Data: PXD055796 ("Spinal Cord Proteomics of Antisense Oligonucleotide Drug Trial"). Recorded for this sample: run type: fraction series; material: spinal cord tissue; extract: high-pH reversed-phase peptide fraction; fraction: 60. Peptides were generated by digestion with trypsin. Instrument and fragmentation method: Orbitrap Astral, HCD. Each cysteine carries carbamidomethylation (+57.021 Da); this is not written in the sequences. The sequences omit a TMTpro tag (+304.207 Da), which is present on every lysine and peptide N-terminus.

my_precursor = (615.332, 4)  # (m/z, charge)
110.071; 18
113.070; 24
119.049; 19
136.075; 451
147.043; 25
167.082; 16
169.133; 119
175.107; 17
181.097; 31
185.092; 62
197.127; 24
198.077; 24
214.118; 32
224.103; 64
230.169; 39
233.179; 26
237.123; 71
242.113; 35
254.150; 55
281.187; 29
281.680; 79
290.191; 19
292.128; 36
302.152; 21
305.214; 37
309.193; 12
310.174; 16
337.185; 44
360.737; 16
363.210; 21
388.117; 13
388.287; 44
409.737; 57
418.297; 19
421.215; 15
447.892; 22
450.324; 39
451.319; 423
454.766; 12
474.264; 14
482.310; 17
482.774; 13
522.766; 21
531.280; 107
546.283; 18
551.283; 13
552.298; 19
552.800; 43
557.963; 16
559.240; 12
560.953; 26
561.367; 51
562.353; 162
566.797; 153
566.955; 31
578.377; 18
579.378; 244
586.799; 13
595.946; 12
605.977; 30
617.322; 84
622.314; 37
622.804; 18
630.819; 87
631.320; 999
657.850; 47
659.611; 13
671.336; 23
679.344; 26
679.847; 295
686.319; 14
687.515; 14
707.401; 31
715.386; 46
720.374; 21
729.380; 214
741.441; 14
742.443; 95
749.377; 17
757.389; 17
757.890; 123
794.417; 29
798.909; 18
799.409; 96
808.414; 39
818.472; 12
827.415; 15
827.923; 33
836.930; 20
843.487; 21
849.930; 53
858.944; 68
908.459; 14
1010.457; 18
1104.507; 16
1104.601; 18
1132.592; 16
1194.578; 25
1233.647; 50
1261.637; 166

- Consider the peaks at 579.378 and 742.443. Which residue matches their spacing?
  Measured gap 163.065 versus residue mass 163.063: a match to tyrosine (Y).

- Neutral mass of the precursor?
  The expression (m/z − 1.00728) × 4 evaluates to 2457.299 Da.

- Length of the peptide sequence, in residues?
  Peptide length = 16 residues.

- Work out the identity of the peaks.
  451.32 (y(1)) | 579.38 (y(2)) | 290.19 (y(2)++) | 742.44 (y(3)) | 843.49 (y(4)) | 418.30 (b(1)) | 818.47 (b(4)) | 409.74 (b(4)++) | 531.28 (b(6)++) | 1132.59 (b(7)) | 566.80 (b(7)++) | 1261.64 (b(8)) | 631.32 (b(8)++) | 679.85 (b(9)++) | 729.38 (b(10)++) | 757.89 (b(11)++) | 808.41 (b(12)++) | 858.94 (b(13)++) | 561.37 (y(2)-H2O) | 562.35 (y(2)-NH3) | 281.68 (y(2)-NH3++) | 363.21 (y(3)-NH3++) | 522.77 (b(6)-NH3++) | 622.31 (b(8)-H2O++) | 622.80 (b(8)-NH3++) | 671.34 (b(9)-NH3++) | 720.37 (b(10)-H2O++) | 749.38 (b(11)-NH3++) | 799.41 (b(12)-H2O++) | 849.93 (b(13)-H2O++) | 1104.60 (a(7)) | 169.13 (internal PV-CO) | 197.13 (internal PV) | 254.15 (internal PVG) | 292.13 (internal YQ) | 136.08 (Imm-Y) | 305.21 (tag ion)

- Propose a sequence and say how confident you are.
  LREDENAEPVGTTYQK
Match probability: 0.99
Next best: n/a

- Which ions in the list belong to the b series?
  b1, b4, b6, b7, b8, b9, b10, b11, b12 and b13.

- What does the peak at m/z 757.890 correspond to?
  The ion b(11)++ gives the peak at m/z 757.890; it corresponds to the first 11 residues (LREDENAEPVG), charge 2+.

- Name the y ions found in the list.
  y1, y2, y3 and y4.